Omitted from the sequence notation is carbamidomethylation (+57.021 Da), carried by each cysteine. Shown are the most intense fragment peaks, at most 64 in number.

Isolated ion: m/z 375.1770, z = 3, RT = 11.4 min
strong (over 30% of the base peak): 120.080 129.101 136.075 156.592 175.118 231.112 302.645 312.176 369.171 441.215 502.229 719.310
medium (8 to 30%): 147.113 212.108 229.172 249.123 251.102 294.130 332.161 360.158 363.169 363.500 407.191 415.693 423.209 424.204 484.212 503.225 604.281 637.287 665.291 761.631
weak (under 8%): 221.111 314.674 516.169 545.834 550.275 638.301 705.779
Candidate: EFKDYEHR
Conf.: 0.99
Elemental formula: C50H70N14O16; Monoisotopic mass: 1122.5094 Da; Precursor error: -0.2 ppm; Backbone bonds with an ion: 7 of 7; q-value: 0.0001; Species: Caenorhabditis elegans; Observed mass: 1122.509 Da
Peak identities:
mz,ion
120.080,imm(F)
136.075,imm(Y)
156.592,y2^2
175.118,y1
212.108,y3-H2O^2
221.111,y3^2
249.123,a2
294.130,y4-NH3^2
302.645,y4^2
312.176,y2
332.161,y7^3
360.158,y5^2
369.171,p-H2O^3
407.191,int. KDY
415.693,y6-NH3^2
423.209,y3-H2O
424.204,y6^2
441.215,y3
502.229,b4-H2O
604.281,y4
665.291,b5-H2O
719.310,y5

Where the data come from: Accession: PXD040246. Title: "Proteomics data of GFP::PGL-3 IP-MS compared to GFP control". The sample is from Caenorhabditis elegans. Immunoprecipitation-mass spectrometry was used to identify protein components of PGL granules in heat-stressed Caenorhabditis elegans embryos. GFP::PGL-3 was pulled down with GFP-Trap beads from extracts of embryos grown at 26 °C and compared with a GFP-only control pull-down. Recorded for this sample: material: embryos; treatment: heat stress (26 °C); extract: GFP-Trap immunoprecipitation. Digest: trypsin. For these measurements the instrument was Orbitrap Exploris 480 and fragmentation was done by HCD.